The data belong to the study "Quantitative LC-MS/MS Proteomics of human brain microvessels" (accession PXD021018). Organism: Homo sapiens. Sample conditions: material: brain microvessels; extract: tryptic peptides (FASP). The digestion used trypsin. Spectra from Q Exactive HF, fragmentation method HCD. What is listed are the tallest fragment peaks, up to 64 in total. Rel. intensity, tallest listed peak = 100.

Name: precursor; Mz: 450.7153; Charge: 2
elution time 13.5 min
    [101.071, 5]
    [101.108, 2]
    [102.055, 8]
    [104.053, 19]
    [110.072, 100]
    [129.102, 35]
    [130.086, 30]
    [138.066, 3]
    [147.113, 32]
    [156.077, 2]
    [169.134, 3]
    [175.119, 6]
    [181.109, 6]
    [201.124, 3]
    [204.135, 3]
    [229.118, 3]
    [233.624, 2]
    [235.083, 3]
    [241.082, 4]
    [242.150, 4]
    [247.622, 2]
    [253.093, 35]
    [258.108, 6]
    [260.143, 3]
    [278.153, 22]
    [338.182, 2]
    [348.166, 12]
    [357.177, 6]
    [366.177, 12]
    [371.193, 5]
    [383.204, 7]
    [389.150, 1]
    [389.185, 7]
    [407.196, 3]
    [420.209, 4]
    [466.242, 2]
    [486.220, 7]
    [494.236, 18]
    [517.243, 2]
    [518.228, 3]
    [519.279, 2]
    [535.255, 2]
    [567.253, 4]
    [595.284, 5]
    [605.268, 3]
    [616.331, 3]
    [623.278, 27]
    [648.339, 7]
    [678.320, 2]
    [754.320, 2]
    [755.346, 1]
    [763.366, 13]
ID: QDIEHMK
Est. probability: 85%
Next best: none close
PTMs: none
Elemental formula: C37H61N11O13S
Calculated monoisotopic mass: 899.4171 Da
Share of listed intensity explained: 62%
Protein's organism: Homo sapiens
Neutral mass: 899.416 Da
Order not fixed by the main ion series: Q1-I3
What each peak is: a_1+ 101.071, Imm-K 101.108, Imm-E 102.055, Imm-M 104.053, Imm-H 110.072, y_1-H2O+ 129.102, y_1-NH3+ 130.086, y_1+ 147.113, internal DI-CO 201.124, internal DI 229.118, y_2-H2O+ 260.143, y_2+ 278.153, b_3+ 357.177, b_4+ 486.220, a_5+ 595.284, b_5-H2O+ 605.268, b_5+ 623.278, b_6+ 754.320, y_6-NH3+ 755.346